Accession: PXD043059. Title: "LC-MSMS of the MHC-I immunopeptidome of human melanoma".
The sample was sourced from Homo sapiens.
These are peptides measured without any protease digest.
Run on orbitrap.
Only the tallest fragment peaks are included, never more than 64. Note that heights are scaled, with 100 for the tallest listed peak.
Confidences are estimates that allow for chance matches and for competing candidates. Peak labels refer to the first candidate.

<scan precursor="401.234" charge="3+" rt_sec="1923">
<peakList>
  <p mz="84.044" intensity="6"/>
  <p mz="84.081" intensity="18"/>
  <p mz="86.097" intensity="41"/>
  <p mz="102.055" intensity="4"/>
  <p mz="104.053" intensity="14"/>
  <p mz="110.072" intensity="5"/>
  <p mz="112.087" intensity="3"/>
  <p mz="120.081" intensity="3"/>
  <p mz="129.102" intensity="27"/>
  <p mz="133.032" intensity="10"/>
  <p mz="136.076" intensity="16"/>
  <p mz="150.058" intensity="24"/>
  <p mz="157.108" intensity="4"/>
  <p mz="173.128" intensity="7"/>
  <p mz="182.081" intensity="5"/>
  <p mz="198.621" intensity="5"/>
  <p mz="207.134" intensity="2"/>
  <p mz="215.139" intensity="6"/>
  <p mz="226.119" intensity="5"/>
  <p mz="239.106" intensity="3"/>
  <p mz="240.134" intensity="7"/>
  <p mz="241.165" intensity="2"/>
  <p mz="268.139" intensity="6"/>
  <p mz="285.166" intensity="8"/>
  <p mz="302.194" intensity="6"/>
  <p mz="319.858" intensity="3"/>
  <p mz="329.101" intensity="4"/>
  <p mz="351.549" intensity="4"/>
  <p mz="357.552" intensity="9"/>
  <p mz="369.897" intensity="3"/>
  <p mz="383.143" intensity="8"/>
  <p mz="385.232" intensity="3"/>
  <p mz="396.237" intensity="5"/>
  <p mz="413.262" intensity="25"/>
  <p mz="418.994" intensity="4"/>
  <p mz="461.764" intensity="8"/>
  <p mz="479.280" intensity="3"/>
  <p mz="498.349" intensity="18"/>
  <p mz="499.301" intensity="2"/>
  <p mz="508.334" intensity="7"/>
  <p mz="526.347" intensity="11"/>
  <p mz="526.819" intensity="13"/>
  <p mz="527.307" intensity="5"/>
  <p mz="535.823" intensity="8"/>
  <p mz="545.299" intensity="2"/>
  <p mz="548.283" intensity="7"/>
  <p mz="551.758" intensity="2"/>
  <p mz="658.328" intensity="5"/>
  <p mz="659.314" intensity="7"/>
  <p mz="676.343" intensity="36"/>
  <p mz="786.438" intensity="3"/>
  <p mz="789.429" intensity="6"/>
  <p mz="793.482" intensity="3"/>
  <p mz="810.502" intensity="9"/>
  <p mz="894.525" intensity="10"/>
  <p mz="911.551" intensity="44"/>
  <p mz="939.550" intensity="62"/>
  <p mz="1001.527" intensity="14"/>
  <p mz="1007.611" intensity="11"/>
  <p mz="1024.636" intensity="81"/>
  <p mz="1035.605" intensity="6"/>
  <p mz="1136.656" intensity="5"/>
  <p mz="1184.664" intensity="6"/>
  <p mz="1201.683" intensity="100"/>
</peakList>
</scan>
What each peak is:
mz,ion
84.044,immonium E-H2O
84.081,immonium K-NH3
86.097,immonium L/I
102.055,immonium E
104.053,immonium M
112.087,immonium R-NH3
150.058,y1
198.621,b3-NH3^2+
207.134,b3^2+
268.139,b2-NH3
285.166,b2
396.237,b3-NH3
413.262,b3
461.764,b7-NH3^2+
498.349,a4
508.334,b4-H2O
526.347,b4
526.819,b8^2+
548.283,y4
658.328,y5-H2O
659.314,y5-NH3
676.343,y5
789.429,y6
793.482,b6-NH3
810.502,b6
911.551,a7
939.550,b7
1035.605,b8-NH3
1201.683,p
Top candidate: RQKIQRELM (0.99)
Mods: none | Share of listed intensity explained: 63% | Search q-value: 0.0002